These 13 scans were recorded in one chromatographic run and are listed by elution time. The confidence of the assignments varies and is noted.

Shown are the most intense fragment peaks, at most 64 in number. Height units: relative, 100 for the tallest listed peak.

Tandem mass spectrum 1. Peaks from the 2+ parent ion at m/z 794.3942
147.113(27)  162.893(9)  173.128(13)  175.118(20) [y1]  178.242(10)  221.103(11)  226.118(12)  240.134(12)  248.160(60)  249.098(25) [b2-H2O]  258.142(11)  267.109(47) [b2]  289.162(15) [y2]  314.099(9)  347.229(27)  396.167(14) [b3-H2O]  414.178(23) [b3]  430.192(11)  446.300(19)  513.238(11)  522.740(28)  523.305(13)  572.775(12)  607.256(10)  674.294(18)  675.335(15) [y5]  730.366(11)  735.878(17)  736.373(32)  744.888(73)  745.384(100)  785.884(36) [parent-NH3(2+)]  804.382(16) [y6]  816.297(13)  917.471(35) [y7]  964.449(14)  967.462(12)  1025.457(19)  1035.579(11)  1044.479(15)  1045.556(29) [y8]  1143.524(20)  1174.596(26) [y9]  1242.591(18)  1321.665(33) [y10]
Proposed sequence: EHFEKLEKEENR (0.99)
Mass error: +3.1 ppm | Matched intensity: 33% | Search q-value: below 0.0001

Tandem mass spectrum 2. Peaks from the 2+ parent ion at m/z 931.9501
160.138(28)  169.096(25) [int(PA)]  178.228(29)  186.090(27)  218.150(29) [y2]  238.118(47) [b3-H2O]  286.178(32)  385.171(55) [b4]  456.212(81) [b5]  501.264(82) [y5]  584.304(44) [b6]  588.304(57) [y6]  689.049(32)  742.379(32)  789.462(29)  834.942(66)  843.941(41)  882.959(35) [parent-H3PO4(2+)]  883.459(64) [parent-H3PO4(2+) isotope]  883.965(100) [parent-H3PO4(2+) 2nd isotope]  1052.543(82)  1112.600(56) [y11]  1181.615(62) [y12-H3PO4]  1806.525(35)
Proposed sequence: SPAEAKS[Phospho]PAEVKSPGEAK (0.90)
Mass error: +1.8 ppm | Matched intensity: 63% | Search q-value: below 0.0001

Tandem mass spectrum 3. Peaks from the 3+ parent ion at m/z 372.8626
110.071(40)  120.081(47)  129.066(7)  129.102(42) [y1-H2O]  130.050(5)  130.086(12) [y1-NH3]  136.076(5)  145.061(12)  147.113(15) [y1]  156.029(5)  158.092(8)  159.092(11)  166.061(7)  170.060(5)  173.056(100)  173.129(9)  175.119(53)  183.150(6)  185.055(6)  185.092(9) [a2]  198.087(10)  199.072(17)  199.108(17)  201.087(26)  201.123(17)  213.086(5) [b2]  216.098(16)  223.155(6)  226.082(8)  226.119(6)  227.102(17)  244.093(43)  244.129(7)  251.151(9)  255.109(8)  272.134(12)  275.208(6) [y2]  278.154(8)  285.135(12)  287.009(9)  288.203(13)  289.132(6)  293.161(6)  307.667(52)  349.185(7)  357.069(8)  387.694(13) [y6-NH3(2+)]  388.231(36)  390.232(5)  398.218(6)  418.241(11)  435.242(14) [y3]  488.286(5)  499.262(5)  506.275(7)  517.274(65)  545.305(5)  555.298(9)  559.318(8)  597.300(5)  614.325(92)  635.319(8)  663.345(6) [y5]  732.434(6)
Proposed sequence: DPLQDIC[Carbamidomethyl]KK (0.90)
Mass error: +1.3 ppm | Matched intensity: 11% | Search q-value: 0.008

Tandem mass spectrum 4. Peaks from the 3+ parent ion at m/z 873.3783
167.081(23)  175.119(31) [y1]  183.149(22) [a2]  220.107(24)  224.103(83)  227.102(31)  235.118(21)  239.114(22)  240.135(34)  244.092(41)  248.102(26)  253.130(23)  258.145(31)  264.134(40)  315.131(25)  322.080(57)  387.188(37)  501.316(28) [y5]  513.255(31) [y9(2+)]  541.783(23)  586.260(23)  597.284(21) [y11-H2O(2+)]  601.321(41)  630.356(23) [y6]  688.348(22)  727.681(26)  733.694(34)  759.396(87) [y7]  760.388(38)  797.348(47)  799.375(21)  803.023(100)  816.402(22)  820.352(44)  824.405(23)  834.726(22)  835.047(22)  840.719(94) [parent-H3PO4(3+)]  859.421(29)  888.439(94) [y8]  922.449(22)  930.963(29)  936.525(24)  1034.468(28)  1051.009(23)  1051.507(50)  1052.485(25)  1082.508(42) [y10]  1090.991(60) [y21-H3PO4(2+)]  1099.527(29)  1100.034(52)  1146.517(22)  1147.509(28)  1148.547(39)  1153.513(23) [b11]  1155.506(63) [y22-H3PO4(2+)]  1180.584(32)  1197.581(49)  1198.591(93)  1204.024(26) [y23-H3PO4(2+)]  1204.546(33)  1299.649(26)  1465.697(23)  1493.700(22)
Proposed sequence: LPENGGNRAEDS[Phospho]SEGHEEEVLGGR (0.60) or LPENGGNRAEDSS[Phospho]EGHEEEVLGGR (0.30)

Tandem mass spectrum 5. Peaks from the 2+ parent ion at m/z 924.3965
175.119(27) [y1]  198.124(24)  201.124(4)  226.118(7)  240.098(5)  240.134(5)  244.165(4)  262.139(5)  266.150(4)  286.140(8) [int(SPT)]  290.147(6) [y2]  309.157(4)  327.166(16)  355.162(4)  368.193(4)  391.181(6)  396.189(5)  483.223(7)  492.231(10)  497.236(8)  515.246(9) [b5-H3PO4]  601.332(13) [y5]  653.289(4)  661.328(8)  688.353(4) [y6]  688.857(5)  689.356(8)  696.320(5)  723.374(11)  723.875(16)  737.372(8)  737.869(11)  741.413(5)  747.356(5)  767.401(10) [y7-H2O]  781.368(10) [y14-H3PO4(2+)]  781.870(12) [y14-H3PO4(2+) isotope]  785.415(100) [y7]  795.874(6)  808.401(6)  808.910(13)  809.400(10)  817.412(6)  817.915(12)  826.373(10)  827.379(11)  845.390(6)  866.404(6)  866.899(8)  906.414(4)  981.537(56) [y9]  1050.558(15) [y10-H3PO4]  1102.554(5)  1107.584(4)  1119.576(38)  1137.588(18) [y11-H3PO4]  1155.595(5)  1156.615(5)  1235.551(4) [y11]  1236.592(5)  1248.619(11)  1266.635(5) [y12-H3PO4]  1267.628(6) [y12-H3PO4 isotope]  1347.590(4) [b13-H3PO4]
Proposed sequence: TSS[Phospho]KESS[Phospho]PVPSPTLDR (0.75) or T[Phospho]SSKESS[Phospho]PVPSPTLDR (0.15) or TS[Phospho]SKESS[Phospho]PVPSPTLDR (0.05)

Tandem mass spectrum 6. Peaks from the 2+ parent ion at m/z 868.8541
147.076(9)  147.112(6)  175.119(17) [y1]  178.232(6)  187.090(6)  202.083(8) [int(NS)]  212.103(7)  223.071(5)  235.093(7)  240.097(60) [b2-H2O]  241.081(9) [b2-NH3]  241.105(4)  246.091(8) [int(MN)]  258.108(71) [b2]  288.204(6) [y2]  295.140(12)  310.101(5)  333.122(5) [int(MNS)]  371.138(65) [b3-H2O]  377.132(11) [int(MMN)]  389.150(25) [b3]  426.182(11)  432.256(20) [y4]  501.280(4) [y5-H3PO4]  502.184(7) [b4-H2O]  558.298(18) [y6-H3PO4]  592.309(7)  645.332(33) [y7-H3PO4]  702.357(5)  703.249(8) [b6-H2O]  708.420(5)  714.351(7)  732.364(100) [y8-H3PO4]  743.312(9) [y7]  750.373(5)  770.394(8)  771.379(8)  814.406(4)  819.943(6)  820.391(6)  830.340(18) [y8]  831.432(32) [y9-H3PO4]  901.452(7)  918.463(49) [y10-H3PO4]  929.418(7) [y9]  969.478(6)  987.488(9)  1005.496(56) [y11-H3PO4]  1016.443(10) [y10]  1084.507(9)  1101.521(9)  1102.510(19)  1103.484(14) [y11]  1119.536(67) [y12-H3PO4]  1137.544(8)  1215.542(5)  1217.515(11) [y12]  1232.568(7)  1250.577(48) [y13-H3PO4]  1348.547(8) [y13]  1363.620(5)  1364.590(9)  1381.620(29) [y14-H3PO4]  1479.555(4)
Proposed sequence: EQMMNSSVSSGS[Phospho]GSLR (0.95)
Mass error: +1.7 ppm | Matched intensity: 78% | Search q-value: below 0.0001

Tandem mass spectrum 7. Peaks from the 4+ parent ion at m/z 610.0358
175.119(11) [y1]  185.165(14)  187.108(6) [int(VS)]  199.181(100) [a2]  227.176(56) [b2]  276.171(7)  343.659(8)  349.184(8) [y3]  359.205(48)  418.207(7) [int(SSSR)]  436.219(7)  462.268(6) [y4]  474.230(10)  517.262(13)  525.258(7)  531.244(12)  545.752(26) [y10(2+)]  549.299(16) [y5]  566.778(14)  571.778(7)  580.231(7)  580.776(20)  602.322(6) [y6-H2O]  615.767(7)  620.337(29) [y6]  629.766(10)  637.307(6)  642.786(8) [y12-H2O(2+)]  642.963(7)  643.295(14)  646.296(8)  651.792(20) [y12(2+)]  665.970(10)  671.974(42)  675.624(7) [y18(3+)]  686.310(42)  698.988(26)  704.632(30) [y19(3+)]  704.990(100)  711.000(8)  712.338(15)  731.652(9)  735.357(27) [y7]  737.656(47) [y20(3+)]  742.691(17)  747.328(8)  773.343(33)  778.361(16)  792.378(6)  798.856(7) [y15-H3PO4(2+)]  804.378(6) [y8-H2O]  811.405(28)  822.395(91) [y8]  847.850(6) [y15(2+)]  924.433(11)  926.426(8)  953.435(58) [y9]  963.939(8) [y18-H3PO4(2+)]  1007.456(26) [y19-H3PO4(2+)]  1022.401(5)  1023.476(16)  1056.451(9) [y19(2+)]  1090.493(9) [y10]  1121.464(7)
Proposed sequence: ILVSSSRPQS[Phospho]PDHMSDASISSR (0.98)
Mass error: +1.5 ppm | Matched intensity: 50%
Looks chimeric with: SGKYDLDFKSPDDPSR (3+), giving 359.205 y3, 436.219 b4, 474.230 y4, 686.310 y6, 773.343 y7, 926.426 b8

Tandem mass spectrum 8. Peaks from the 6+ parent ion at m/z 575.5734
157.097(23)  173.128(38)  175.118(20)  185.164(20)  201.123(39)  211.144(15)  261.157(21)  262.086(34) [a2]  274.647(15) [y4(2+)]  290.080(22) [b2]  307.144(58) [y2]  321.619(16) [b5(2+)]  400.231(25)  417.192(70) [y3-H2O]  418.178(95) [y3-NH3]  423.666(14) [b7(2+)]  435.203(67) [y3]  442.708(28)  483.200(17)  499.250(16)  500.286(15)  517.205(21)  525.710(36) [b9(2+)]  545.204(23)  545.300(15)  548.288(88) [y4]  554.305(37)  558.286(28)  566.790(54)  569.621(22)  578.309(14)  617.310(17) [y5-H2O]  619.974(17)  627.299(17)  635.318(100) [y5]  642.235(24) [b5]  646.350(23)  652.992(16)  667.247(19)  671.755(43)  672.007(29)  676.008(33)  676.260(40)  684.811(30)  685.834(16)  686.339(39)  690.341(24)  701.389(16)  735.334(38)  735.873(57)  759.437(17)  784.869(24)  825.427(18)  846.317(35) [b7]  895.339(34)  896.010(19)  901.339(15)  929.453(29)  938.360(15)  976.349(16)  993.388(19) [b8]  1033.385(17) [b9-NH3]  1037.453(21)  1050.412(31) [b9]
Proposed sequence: C[Carbamidomethyl]ETNHFGFGPEGC[Carbamidomethyl]KPC[Carbamidomethyl]DC[Carbamidomethyl]HHEGSLSLQC[Carbamidomethyl]K (0.90)
Mass error: +0.6 ppm | Matched intensity: 40% | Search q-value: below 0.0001

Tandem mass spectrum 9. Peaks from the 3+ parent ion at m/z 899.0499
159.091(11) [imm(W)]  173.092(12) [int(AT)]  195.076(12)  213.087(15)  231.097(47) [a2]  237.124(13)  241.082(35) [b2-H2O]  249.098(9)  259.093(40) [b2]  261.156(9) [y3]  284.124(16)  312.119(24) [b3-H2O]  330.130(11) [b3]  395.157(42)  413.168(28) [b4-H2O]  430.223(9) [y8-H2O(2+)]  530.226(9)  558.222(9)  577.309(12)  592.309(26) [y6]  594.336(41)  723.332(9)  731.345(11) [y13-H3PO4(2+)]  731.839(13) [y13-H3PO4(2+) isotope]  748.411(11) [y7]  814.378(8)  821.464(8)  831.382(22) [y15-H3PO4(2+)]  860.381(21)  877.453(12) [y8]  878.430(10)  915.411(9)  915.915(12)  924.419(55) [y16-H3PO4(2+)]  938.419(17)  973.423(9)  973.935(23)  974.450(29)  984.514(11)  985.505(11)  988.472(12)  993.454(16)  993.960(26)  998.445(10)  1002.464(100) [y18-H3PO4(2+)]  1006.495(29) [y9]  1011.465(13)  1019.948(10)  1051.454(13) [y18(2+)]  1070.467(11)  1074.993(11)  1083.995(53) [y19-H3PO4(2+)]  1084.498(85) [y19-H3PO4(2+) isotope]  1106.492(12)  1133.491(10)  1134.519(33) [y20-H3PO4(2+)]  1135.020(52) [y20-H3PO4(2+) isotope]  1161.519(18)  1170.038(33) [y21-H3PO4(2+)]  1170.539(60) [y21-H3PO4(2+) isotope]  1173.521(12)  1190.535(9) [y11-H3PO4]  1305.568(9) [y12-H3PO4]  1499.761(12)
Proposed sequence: EEATYGVWAERDS[Phospho]DEERPSFGGK (0.99)
Mass error: +1.6 ppm | Matched intensity: 62%

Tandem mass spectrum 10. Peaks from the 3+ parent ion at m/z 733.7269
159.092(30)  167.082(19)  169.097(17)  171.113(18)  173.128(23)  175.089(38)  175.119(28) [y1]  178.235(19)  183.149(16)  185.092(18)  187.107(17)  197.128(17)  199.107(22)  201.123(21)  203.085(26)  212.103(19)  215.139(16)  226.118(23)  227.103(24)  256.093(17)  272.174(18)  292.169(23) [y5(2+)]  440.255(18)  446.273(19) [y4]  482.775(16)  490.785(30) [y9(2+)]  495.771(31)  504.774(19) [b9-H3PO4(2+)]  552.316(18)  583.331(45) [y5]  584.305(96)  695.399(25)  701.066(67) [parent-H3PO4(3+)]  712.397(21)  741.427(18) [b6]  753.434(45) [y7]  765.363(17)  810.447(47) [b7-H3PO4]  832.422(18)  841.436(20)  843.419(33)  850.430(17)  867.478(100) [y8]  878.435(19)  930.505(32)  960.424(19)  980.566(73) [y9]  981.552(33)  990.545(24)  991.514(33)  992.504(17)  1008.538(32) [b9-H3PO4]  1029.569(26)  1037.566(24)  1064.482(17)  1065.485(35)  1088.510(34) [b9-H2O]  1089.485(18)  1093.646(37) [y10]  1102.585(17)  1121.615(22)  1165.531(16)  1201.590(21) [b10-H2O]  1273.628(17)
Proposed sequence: LREQTLS[Phospho]PTIINGLHSIAR (0.98)
Mass error: +0.7 ppm | Matched intensity: 36% | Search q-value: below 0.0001

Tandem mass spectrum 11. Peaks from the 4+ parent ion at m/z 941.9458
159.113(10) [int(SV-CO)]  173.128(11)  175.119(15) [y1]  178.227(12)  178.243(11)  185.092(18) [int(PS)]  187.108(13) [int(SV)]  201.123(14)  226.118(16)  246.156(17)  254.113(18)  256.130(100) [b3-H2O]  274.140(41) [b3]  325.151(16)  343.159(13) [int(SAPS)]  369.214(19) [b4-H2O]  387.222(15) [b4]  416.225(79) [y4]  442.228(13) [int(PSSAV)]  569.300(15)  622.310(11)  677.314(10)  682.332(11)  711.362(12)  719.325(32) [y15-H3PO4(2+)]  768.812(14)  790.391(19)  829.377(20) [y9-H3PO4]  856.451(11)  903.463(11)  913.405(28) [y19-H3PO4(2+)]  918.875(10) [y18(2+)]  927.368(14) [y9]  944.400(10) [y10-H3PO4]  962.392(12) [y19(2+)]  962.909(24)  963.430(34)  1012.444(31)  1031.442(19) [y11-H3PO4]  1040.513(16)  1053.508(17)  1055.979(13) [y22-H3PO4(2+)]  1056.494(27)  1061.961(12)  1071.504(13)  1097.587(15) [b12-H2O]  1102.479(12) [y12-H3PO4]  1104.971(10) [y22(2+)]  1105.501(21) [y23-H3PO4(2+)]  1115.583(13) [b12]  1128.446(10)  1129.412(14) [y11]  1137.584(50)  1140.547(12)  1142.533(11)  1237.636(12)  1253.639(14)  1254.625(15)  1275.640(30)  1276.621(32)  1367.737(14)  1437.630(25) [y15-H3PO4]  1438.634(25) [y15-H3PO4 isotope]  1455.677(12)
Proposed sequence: SSVLPSALTTSAPSSAVSVVSSVDPTHASDTGGES[Phospho]PGSR (0.75) or SSVLPSALTTSAPSSAVSVVSSVDPTHASDT[Phospho]GGESPGSR (0.15)

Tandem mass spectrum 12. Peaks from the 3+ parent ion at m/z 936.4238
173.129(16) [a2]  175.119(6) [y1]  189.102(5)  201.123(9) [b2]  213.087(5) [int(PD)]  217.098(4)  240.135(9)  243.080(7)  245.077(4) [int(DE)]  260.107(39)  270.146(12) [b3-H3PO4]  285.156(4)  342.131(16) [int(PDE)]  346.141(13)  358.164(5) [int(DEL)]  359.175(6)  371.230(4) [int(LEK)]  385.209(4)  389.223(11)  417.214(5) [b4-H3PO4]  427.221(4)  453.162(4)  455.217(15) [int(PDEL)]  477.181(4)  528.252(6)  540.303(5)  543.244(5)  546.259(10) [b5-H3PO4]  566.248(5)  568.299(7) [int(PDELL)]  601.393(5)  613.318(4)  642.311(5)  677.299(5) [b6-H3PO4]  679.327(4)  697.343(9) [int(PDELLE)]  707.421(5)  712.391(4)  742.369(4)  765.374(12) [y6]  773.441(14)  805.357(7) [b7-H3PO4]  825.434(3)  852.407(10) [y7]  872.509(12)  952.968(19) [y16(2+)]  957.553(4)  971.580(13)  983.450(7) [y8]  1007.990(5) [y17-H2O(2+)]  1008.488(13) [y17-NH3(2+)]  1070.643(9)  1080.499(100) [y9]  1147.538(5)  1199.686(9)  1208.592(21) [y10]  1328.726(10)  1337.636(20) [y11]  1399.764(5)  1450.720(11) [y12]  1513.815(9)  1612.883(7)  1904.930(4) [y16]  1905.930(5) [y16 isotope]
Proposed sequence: SLS[Phospho]FEMQPDELLEKPMSPMQYAR (0.85) or S[Phospho]LSFEMQPDELLEKPMSPMQYAR (0.10)
Mass error: +2.8 ppm | Matched intensity: 58%
Looks chimeric with: MQVNAEEVVVGDLVEIK (2+), giving 260.107 b2, 359.175 b3, 601.393 y5, 773.441 y7, 872.509 y8, 971.580 y9, 1070.643 y10, 1199.686 y11, 1328.726 y12, 1399.764 y13, 1513.815 y14, 1612.883 y15

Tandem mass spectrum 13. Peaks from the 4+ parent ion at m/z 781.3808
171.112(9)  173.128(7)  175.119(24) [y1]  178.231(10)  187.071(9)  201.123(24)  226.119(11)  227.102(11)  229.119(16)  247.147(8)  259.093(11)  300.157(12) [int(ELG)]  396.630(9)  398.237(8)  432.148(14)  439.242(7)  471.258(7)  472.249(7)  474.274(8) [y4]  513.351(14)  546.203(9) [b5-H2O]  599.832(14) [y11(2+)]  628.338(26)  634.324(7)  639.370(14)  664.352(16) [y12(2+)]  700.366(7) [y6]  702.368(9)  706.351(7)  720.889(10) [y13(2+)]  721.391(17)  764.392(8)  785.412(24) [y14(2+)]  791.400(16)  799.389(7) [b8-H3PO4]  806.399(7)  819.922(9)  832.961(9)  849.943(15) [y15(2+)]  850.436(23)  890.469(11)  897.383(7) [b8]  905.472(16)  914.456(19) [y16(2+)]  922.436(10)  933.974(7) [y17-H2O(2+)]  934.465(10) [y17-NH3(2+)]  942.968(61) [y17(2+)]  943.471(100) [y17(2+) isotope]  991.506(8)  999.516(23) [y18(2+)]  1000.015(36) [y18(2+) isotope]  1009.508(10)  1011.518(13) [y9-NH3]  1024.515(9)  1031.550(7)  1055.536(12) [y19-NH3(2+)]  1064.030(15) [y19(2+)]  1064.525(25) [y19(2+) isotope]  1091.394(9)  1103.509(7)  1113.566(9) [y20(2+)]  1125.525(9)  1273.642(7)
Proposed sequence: TS[Phospho]PTPSVFVELGEEELEAVTARPEAVER (0.50) or TSPT[Phospho]PSVFVELGEEELEAVTARPEAVER (0.25) or TSPTPS[Phospho]VFVELGEEELEAVTARPEAVER (0.10) or T[Phospho]SPTPSVFVELGEEELEAVTARPEAVER (0.05)

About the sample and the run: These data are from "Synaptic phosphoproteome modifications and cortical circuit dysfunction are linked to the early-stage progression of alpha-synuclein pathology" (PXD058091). Species: Mus musculus. Experimental condition: strain: C57; material: sensorimotor cortex homogenate; treatment: alpha-synuclein preformed fibrils; time: 3 months post-injection; extract: phosphopeptide enrichment (PolyMAC). Enzyme: trypsin. Fragmentation by HCD; spectra measured on Orbitrap Fusion Lumos.